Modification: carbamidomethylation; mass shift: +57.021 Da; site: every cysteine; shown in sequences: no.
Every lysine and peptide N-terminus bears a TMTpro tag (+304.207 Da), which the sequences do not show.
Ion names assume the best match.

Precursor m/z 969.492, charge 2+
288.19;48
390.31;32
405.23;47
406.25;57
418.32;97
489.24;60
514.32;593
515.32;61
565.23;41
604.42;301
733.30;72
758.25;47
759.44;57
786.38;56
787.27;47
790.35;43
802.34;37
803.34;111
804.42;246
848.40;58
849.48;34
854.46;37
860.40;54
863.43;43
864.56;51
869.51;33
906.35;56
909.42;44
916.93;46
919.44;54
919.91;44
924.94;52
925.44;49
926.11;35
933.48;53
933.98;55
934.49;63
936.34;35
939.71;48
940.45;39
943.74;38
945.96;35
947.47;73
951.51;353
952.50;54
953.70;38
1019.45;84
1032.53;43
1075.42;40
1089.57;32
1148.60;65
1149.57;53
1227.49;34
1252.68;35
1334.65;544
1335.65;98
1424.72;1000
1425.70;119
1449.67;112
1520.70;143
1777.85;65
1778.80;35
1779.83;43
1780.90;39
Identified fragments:
ion	m/z
b11	1424.72
y4	514.32
y12	1334.65
b3	604.42
y14	1520.70
b11 iso1	1425.70
y13	1449.67
y12 iso1	1335.65
b1	418.32
y9	1019.45
y10	1148.60
y4 iso1	515.32
b2	489.24
y8	906.35
b6	919.44
y10 iso1	1149.57
y2	288.19
b5	790.35
b7	1032.53
b9	1252.68
b8	1089.57
a1	390.31
Putative peptide: IADGEELGYGDPELR - 0.99
PTMs: only the fixed ones
Elemental formula: C78[13C]7H133N19[15N]2O30
Theoretical neutral mass: 1936.9703 Da
Backbone bonds with an ion: 10 of 14
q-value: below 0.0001
From protein: biotin carboxylase (KY5_5057c, A0A291QF60)
Protein positions: 314-328
Taxon: Streptomyces formicae
Residues the ladder does not order: G4-E5, G10-D11, P12-E13, L14-R15

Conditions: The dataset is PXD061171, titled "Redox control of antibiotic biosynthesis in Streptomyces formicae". Organism of origin: Streptomyces formicae. Experimental condition: material: whole-cell biomass; medium: SFM agar; time: 5 days growth. The sample was digested using trypsin. Instrument used: Orbitrap Eclipse. Fragmentation used: CID. Fragment tolerance: 0.5 m/z.